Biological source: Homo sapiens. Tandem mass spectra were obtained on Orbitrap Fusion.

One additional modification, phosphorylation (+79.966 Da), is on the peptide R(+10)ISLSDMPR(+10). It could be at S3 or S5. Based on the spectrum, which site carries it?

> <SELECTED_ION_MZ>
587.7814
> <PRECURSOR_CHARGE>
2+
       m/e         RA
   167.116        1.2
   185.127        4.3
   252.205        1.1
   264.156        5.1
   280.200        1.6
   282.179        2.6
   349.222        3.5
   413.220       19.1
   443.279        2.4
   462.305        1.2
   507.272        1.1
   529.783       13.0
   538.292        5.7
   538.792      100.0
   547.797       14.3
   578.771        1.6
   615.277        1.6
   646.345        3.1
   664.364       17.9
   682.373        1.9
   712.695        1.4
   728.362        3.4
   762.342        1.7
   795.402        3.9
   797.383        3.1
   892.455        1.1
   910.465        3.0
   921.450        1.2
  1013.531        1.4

The position is S3, as in R(+10)IS(ph)LSDMPR(+10). The evidence from y5 at 615.277 and y6 at 728.362 fits S3 and not S5.

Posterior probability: 0.99
Matched peaks: y1-H2O 167.12, y1 185.13, a2 252.21, b2 280.20, y2 282.18, b3-H3PO4 349.22, y3 413.22, b4-H3PO4 462.31, parent-H3PO4++ 538.79, parent-H2O++ 578.77, y5 615.28, b6-H3PO4 664.36, y6 728.36, b6 762.34, b7-H3PO4 795.40, y7-H3PO4 797.38, b8-H3PO4 892.46, y8-H3PO4 910.47